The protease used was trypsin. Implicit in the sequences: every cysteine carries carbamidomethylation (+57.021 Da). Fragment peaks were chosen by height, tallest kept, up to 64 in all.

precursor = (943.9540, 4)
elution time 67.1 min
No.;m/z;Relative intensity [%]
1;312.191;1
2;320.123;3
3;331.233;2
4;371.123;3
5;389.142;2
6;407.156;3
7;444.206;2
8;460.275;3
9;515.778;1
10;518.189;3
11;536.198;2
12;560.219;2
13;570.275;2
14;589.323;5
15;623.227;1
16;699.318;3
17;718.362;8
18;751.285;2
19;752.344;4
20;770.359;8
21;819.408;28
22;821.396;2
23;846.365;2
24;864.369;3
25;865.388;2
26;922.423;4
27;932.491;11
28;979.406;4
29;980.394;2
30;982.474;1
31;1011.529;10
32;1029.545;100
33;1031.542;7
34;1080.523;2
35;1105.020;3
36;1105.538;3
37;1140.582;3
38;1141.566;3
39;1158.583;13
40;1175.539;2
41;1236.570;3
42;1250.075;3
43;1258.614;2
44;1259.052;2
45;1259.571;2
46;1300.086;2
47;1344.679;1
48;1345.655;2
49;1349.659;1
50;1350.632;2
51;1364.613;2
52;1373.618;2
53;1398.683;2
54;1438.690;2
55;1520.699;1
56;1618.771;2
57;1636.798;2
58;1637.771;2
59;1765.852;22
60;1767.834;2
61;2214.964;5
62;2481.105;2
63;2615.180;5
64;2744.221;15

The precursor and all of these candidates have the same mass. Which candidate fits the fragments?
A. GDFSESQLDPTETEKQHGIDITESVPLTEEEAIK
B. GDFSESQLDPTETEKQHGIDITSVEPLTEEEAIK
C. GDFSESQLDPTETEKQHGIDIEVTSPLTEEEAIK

Best fit: B

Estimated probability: 0.99
Peak identities: PLT internal 312.191; b_3 320.123; y_3 331.233; b_4-H2O 389.142; b_4 407.156; SQLD internal 444.206; y_4 460.275; b_5-H2O 518.189; b_5 536.198; PLTEE internal 570.275; y_5 589.323; b_6 623.227; PLTEEE internal 699.318; y_6 718.362; b_7 751.285; y_7 819.408; b_8-H2O 846.365; b_8 864.369; y_8 932.491; b_9 979.406; y_9-H2O 1011.529; y_9 1029.545; y_10-H2O 1140.582; y_10-NH3 1141.566; y_10 1158.583; y_12 1344.679; b_20 2214.964; b_24 2615.180; b_25 2744.221